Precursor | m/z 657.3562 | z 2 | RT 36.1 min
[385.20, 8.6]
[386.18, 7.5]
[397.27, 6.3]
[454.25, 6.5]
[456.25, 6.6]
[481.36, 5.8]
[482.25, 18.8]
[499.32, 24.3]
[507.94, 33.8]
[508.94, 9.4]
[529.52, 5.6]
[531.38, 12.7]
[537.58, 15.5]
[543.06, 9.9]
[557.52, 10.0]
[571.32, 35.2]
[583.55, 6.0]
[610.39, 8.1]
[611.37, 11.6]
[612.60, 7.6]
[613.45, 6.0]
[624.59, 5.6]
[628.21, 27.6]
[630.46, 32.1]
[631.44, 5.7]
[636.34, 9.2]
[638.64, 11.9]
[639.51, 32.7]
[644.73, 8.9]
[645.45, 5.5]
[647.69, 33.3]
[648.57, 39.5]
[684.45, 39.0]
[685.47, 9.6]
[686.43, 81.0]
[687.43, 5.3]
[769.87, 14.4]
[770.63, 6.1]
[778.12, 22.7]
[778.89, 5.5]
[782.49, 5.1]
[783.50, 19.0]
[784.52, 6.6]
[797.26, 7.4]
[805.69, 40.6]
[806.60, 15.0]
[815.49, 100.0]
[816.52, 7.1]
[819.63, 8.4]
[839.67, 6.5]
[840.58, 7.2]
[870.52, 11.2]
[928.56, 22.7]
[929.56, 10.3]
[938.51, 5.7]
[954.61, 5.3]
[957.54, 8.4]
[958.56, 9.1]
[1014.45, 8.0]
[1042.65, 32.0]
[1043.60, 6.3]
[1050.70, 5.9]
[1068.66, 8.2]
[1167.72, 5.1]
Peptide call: TAVNIEPETIAR (confidence 99%)
Backbone bonds with an ion: 5 of 11
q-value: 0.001
Neutral mass: 1312.698 Da
Order taken from the database: T1-V3, P7-I10, A11-R12
Peak annotations: y6+ = 686.43, y7+ = 815.49, y8+ = 928.56, y9+ = 1042.65, b5+ = 499.32, b10+ = 1068.66, b5-H2O+ = 481.36, b5-NH3+ = 482.25, b6-H2O+ = 610.39, b6-NH3+ = 611.37, b9-NH3+ = 938.51, b10-H2O+ = 1050.70, y10++ or y5-H2O+ = 571.32, prec-H2O++ = 648.57, y6+ M+1 = 687.43, y7+ M+1 = 816.52, y8+ M+1 = 929.56, y9+ M+1 = 1043.60

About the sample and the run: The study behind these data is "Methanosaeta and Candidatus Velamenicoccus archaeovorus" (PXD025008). Recorded for this sample: run type: fraction series; organism: Methanosaeta and Candidatus Velamenicoccus archaeovorus (enrichment culture); material: cells; medium: methanogenic medium with limonene as carbon source; fraction: gel slice 10. Proteolysis: trypsin. Spectra were acquired by CID fragmentation; the instrument was LTQ Orbitrap Velos. Low-resolution MS/MS; allow 0.5 m/z on fragment masses.